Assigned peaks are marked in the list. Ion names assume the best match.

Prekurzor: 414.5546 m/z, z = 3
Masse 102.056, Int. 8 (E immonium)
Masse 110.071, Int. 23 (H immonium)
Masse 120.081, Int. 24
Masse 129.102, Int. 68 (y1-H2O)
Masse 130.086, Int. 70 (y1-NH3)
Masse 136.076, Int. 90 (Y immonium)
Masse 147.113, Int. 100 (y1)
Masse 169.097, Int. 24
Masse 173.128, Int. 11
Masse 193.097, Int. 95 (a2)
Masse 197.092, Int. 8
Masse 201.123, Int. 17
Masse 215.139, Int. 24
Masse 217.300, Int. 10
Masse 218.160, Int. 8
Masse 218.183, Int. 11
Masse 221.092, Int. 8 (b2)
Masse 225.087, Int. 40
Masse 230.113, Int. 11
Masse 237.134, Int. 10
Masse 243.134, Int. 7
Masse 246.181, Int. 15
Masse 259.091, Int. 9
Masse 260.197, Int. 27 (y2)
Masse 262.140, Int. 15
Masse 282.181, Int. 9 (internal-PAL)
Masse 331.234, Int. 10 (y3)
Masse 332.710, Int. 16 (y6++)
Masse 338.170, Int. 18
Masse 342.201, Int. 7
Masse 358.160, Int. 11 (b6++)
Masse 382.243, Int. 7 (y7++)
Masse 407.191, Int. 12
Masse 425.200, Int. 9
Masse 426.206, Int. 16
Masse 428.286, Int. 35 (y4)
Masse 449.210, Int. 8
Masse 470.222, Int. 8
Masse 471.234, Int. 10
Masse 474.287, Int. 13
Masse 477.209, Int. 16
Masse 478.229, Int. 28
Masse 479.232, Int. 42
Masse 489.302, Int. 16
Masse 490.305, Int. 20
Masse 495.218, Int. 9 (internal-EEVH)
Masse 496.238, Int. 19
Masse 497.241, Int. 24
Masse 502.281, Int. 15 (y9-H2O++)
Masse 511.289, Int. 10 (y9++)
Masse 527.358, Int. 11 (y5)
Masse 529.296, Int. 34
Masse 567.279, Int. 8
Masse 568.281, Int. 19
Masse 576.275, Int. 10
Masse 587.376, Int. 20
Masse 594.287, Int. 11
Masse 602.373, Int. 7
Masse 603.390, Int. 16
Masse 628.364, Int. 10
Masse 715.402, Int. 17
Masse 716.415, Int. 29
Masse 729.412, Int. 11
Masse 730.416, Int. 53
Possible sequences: {"GYEEVHVPALK": "99%"}
Theoretical neutral mass: 1240.6452 Da
Mass error: -2.6 ppm
Bond coverage: 8 of 10
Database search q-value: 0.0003
Order not shown by the fragments: G1-Y2

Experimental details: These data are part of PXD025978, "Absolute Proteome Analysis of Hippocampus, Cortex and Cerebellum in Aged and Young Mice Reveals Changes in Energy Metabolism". The sample derives from Mus musculus. Experimental condition: strain: C57BL/10J; extract: SDS lysate, MED FASP LysC and trypsin digest. The digesting enzyme was trypsin. How were the spectra acquired? On Q Exactive HF, using HCD.